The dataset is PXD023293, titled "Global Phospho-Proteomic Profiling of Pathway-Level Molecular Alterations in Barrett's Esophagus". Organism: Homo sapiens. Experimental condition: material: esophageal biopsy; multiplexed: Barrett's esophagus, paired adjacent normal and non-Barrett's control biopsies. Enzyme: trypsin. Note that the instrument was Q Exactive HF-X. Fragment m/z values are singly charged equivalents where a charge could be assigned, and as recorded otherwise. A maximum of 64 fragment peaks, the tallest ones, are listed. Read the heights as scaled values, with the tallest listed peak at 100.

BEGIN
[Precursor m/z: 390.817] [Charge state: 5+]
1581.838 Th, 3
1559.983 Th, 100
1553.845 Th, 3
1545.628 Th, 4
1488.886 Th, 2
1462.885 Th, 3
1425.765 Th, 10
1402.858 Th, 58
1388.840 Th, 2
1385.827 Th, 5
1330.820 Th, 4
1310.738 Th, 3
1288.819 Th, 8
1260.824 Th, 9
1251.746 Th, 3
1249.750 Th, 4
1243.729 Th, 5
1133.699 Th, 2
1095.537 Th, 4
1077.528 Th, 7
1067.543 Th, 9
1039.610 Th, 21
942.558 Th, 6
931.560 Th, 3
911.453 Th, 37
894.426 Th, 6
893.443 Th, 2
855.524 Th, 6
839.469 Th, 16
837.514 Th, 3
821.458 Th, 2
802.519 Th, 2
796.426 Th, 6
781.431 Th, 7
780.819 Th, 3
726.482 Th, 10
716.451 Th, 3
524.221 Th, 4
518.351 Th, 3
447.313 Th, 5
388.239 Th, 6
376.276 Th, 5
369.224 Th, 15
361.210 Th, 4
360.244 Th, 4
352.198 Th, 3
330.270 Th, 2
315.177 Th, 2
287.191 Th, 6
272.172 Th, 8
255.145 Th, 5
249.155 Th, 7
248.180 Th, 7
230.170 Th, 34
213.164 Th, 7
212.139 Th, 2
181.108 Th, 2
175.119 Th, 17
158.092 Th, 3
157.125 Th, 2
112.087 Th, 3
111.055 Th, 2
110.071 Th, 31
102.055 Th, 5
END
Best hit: (+229.16)-GTHDRDPSEK(+229.16)PPR (very high, 99%)
Modifications: a TMT 6/10/11-plex tag on the N-terminus and a TMT 6/10/11-plex tag on K10 | Calculated monoisotopic mass: 1949.0485 Da | Intensity explained: 49% | Source protein: Cytoplasmic 60S subunit biogenesis factor ZNF622 (ZNF622, Q969S3) | Location: 167-179 | Taxon: Homo sapiens | Precursor neutral mass: 1949.049 Da
Matched peaks: 102.055 imm. E, 110.071 imm. H, 112.087 imm. R-NH3, 158.092 y1-NH3, 175.119 y1, 230.170 cleaved tag, 255.145 y2-NH3, 272.172 y2, 287.191 b1, 352.198 y3-NH3, 360.244 a2, 369.224 y3, 388.239 b2, 524.221 internal HDRD, 726.482 y4, 796.426 b5, 837.514 y5-H2O, 855.524 y5, 893.443 b6-H2O, 894.426 b6-NH3, 911.453 b6, 942.558 y6, 1039.610 y7, 1067.543 a8, 1077.528 b8-H2O, 1095.537 b8, 1310.738 y9, 1425.765 y10, 1553.845 a10, 1581.838 b10